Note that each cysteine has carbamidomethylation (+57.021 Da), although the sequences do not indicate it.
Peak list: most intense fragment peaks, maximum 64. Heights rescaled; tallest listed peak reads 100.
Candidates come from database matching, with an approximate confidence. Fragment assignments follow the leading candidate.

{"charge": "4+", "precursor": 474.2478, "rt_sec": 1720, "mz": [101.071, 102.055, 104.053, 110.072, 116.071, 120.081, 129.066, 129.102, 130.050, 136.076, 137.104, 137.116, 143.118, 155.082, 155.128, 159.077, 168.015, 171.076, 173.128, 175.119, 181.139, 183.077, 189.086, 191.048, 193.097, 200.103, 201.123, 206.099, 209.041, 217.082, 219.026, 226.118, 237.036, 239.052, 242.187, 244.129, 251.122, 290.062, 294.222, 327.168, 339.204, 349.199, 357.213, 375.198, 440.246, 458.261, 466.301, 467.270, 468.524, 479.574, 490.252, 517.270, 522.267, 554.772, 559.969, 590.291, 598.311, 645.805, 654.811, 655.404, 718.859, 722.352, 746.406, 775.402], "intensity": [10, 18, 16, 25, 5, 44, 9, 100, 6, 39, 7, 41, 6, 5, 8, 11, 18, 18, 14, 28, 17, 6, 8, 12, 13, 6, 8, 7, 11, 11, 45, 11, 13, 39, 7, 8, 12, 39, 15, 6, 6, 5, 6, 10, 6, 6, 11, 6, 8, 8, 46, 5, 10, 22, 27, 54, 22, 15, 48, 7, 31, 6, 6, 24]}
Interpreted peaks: Imm-E 102.055; Imm-F 120.081; y1+ 175.119; a2+ 189.086; b2+ 217.082; y8+++ 327.168; b6-H2O++ 349.199; DKL internal 357.213; y3+ 375.198; b4-H2O+ 440.246; b4+ 458.261; y12+++ 479.574; y8++ 490.252; y13+++ 517.270; y4+ 522.267; y9++ 554.772; y14+++ 559.969; y10++ 590.291; y15+++ 598.311; y11-H2O++ 645.805; y11++ 654.811; y12++ 718.859; y6+ 722.352; y13++ 775.402
Candidates, best first: {"TDKLKEAETRAEFAER": 0.99}
Chemical formula: C80H132N24O29
Error: +1.5 ppm
Bond coverage: 12 of 15
From protein: Tropomyosin alpha-3 chain (TPM3, P06753)
Location: 230-245

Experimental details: In terms of species, the sample is from Homo sapiens. Experimental condition: strain: MCF-7; material: cell lysate; method: SILAC, Q Exactive; silac pair: MCF-7 vs MCF-7 control. Tandem mass spectra were obtained by HCD.